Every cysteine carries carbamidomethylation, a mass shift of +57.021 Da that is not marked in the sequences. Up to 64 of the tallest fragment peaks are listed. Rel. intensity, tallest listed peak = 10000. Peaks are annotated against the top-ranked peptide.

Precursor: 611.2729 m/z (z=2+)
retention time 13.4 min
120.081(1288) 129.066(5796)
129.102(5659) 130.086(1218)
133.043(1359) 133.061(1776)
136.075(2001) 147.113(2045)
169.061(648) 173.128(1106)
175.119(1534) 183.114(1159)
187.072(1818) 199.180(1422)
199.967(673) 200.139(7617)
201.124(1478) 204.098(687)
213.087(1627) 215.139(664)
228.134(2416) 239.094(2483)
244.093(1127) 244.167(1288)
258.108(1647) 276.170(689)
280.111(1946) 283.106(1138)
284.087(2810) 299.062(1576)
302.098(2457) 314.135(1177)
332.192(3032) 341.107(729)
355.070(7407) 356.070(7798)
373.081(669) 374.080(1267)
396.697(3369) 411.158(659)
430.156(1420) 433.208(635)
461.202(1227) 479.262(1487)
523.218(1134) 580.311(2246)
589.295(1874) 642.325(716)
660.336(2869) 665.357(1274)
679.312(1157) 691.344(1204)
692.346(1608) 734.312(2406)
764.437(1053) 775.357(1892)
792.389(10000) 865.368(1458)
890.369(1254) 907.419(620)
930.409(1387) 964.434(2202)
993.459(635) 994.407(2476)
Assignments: 792.39: y7, 129.07: b2, 396.70: y7++, 332.19: y3, 660.34: int. PDTFKA, 284.09: int. EGD-H2O, 302.10: int. EGD, 580.31: y5, 964.43: y9, 775.36: y7-NH3, 589.30: int. PDTFK, 187.07: y2-NH3, 133.06: y1, 258.11: b3, 479.26: y4, 430.16: b5, 120.08: Imm-F, 461.20: int. PDTF, 314.14: int. PDT, 204.10: y2, 907.42: y8
Interpretation: GAEGDPDTFKAN
Reliability: confident
Close rivals: none
Theoretical neutral mass: 1220.5309 Da; Error: +0.2 ppm; Backbone bonds with an ion: 9 of 11; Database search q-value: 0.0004; Measured neutral mass: 1220.531 Da; Termini: one end was not made by the enzyme; Order not shown by the fragments: G1-A2, P6-D7

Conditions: Protein cleavage by trypsin. Fragmentation type: HCD.